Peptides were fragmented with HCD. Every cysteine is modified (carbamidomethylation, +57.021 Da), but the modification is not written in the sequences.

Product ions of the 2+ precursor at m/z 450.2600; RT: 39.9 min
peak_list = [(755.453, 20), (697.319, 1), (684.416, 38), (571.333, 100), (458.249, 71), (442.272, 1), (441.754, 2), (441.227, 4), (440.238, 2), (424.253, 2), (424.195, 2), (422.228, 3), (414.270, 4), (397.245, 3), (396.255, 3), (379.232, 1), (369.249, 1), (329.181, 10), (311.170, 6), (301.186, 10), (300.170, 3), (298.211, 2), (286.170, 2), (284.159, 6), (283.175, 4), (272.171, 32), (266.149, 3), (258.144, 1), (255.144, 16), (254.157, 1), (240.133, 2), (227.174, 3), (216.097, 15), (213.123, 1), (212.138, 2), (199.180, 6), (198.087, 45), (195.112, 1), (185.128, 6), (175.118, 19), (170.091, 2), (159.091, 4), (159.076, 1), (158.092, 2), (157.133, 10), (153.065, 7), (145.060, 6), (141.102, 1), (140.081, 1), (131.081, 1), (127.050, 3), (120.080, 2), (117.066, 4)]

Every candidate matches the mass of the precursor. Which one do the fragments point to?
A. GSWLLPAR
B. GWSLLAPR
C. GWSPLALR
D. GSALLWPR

GSALLWPR, candidate D. Matches among the b and y ions: 3 for A, 2 for B, 1 for C and 10 for D.

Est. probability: 90%
Peak annotations:
175.12 y1
272.17 y2
458.25 y3
571.33 y4
286.17 y4^2+
684.42 y5
755.45 y6
145.06 b2
216.10 b3
329.18 b4
158.09 y1-NH3
255.14 y2-NH3
440.24 y3-H2O
441.23 y3-NH3
127.05 b2-H2O
198.09 b3-H2O
311.17 b4-H2O
424.25 b5-H2O
117.07 a2
301.19 a4
131.08 int SA-CO
157.13 int AL-CO
159.08 int SA
185.13 int AL
199.18 int LL-CO
227.17 int LL
298.21 int ALL
300.17 int LW
159.09 Imm-W